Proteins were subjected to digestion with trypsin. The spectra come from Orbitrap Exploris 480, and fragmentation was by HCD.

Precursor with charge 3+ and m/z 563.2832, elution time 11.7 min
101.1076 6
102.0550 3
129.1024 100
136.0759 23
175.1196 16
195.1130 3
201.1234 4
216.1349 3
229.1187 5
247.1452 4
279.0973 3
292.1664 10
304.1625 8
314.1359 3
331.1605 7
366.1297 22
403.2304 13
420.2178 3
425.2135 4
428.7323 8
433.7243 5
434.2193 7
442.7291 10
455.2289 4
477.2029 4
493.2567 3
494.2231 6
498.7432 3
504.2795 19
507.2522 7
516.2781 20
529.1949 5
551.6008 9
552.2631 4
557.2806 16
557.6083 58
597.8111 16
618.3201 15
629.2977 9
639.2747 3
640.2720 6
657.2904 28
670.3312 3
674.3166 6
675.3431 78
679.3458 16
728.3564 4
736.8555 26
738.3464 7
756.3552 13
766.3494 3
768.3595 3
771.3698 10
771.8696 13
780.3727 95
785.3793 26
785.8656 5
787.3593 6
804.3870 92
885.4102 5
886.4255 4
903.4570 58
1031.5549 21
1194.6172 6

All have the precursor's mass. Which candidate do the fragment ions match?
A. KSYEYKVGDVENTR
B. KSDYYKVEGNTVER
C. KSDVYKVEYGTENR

B

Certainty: 0.99
Peaks accounted for: 175.1196: y1 +R, 304.1625: y2 +E, 403.2304: y3 +V, 504.2795: y4 +T, 618.3201: y5 +N, 675.3431: y6 +G, 804.3870: y7 +E, 903.4570: y8 +V, 1031.5549: y9 +K, 516.2781: y9²⁺, 1194.6172: y10 +Y, 597.8111: y10²⁺, 679.3458: y11²⁺ +Y, 736.8555: y12²⁺ +D, 780.3727: y13²⁺ +S, 216.1349: b2 +KS, 331.1605: b3 +D, 494.2231: b4 +Y, 657.2904: b5 +Y, 785.3793: b6 +K, 442.7291: b7²⁺ +V, 507.2522: b8²⁺ +E, 787.3593: y7-NH3, 886.4255: y8-NH3, 670.3312: y11-H2O²⁺, 771.3698: y13-H2O²⁺, 314.1359: b3-NH3, 477.2029: b4-NH3, 639.2747: b5-H2O, 768.3595: b6-NH3, 433.7243: b7-H2O²⁺, 434.2193: b7-NH3²⁺, 498.7432: b8-NH3²⁺, 101.1076: a1, 629.2977: a5, 557.2806: parent-H2O³⁺, 557.6083: parent-NH3³⁺, 201.1234: internal TV, 229.1187: internal VE, 279.0973: internal DY, 292.1664: internal YK, 366.1297: internal SDY, 455.2289: internal YYK, 529.1949: internal SDYY, 102.0550: imm(E), 136.0759: imm(Y), 771.8696: y13-H2O²⁺ 13C